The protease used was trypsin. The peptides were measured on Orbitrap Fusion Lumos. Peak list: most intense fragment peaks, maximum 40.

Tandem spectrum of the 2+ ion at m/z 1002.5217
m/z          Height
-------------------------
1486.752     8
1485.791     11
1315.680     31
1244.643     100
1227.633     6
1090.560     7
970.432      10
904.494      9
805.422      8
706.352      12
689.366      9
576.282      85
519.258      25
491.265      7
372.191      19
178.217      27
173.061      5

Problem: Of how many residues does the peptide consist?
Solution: Number of residues: 18.

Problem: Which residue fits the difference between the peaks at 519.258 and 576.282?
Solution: Spacing 57.024 -> glycine (G), residue mass 57.021.

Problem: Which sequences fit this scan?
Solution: (pyro)-QIFFGLAPGWVVNMADKK, secure

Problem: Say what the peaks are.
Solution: 706.352 y6 | 805.422 y7 | 904.494 y8 | 1090.560 y9 | 1244.643 y11 | 1315.680 y12 | 1485.791 y14 | 372.191 b3 | 519.258 b4 | 576.282 b5 | 689.366 b6 | 1227.633 y11-NH3 | 491.265 a4

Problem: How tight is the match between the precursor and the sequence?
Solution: Calculated m/z 1002.5242 implies an error of -2.5 ppm.

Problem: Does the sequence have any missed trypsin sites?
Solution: The sequence shows 1: after K17.